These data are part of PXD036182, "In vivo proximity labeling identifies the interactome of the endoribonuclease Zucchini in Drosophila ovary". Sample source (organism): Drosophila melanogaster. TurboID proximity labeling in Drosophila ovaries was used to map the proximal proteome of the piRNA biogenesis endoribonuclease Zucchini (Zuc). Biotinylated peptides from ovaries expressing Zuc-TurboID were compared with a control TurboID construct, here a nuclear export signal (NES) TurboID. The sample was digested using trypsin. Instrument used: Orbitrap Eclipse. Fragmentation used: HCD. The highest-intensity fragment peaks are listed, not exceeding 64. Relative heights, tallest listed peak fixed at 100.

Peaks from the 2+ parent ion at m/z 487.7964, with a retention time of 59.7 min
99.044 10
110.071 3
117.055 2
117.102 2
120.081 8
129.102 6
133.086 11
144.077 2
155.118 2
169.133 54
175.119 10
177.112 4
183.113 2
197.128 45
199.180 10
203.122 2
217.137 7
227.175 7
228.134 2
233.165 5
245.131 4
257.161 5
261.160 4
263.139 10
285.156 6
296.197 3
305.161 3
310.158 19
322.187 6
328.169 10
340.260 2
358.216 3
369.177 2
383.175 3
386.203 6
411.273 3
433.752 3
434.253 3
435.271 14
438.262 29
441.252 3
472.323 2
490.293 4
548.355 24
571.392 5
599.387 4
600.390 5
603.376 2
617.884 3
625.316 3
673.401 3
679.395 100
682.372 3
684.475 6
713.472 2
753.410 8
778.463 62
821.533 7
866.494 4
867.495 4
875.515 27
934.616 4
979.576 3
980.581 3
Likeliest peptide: VPVMLLFR
ID confidence: 99%
Next best: none found
Modified residues: none
Elemental formula: C47H79N11O9S
Theoretical neutral mass: 973.5783 Da
Precursor mass error: -0.0 ppm
Backbone bonds with an ion: 7 of 7
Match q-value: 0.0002
Taxon: Drosophila melanogaster
Neutral mass: 973.578 Da
Peak annotations: 120.081 (imm(F)), 169.133 (a2), 175.119 (y1), 197.128 (b2), 199.180 (internal-LL-CO), 217.137 (internal-ML-CO), 227.175 (internal-LL), 233.165 (internal-LF-CO), 245.131 (internal-ML), 261.160 (internal-LF), 296.197 (b3), 305.161 (y2-NH3), 322.187 (y2), 328.169 (internal-PVM), 358.216 (internal-MLL), 435.271 (y3), 438.262 (y7²⁺), 441.252 (internal-PVML), 548.355 (y4), 679.395 (y5), 778.463 (y6), 875.515 (y7)
Further peaks fit a co-eluting peptide: VQGGSVLHLVLALR (3+), giving 228.134 (b2), 285.156 (b3), 472.323 (y4), 571.392 (y5), 684.475 (y6), 821.533 (y7), 934.616 (y8)